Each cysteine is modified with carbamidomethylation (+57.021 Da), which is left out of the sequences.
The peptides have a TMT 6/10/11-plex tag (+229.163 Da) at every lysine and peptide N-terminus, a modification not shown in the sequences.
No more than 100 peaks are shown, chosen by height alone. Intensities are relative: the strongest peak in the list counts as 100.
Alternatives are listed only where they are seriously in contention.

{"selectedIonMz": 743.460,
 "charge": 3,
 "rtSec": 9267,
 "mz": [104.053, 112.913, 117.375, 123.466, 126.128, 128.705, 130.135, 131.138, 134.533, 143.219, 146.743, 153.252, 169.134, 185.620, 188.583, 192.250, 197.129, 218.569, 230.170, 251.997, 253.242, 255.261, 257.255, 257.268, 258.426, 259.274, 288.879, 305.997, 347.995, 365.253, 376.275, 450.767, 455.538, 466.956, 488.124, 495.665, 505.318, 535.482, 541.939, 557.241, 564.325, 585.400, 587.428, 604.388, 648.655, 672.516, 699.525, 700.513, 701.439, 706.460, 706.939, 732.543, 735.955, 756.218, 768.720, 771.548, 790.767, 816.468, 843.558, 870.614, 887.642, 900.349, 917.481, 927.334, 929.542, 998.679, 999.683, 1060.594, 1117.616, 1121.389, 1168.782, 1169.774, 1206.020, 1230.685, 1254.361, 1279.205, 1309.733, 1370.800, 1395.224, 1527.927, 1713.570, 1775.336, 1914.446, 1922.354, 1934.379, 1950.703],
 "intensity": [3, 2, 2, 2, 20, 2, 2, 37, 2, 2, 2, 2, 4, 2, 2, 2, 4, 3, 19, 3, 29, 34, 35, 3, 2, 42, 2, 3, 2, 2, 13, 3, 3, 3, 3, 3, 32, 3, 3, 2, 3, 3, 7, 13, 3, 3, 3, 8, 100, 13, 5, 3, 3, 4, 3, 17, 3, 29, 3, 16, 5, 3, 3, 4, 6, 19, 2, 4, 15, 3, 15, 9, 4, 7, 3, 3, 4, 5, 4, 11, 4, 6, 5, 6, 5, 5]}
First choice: KLAVQLGMLDPVEK
How sure: near certain
Mods: only the fixed ones
Formula: C93[13C]12H181N20[15N]3O26S
Monoisotopic mass: 2227.3582 Da
Observed mass: 2227.358 Da
Order not shown by the fragments: none
Peak identities:
104.053  immonium M
126.128  reporter ion
130.135  reporter ion
131.138  reporter ion
169.134  PV-28 internal
197.129  PV internal
230.170  cleaved tag
376.275  y1
505.318  y2
587.428  b1
604.388  y3
672.516  a2
700.513  b2
701.439  y4
771.548  b3
816.468  y5
870.614  b4
929.542  y6
998.679  b5
999.683  b5 M+1
1060.594  y7
1117.616  y8
1168.782  b7
1230.685  y9
1527.927  b10

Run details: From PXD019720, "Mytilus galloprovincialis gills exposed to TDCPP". Sample organism: Mytilus galloprovincialis. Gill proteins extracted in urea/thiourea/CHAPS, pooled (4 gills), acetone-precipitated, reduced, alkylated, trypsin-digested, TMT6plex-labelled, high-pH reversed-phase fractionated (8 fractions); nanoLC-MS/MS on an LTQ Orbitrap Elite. Conditions of this sample: run type: fraction series; material: gills; mixed conditions: control, solvent control (acetone) and TDCPP 10 µg/L at 7 and 28 days; extract: high pH reversed-phase peptide fraction; fraction: fraction 7. The protein sample was treated with trypsin for digestion. The mass spectrometer was LTQ Orbitrap Elite.